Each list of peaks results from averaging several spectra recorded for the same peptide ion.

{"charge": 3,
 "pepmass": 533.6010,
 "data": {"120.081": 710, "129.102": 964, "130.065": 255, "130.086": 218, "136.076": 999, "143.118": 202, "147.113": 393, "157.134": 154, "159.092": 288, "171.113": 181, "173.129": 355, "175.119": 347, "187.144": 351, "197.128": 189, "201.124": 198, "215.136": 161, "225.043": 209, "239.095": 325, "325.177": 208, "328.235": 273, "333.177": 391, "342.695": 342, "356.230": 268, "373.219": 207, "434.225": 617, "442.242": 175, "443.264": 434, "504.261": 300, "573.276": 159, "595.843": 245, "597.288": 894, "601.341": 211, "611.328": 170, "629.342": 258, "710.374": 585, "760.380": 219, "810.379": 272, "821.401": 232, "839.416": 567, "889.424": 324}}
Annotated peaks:
147.113 y1
333.177 y3
434.225 y4
597.288 y5
710.374 y6
839.416 y7
443.264 b3
629.342 b4
760.380 b5
889.424 b6
129.102 y1-H2O
130.086 y1-NH3
821.401 y7-H2O
611.328 b4-H2O
601.341 a4
136.076 immonium Y
159.092 immonium W
Candidate: KIS[GG]WMEIYTGEK - 0.99
Calculated monoisotopic mass: 1597.7810 Da | Backbone bonds with an ion: 8 of 11 | Order taken from the database: K1-S3, G10-E11

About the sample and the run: The sample was taken from Escherichia coli. MS/MS fragmentation: HCD.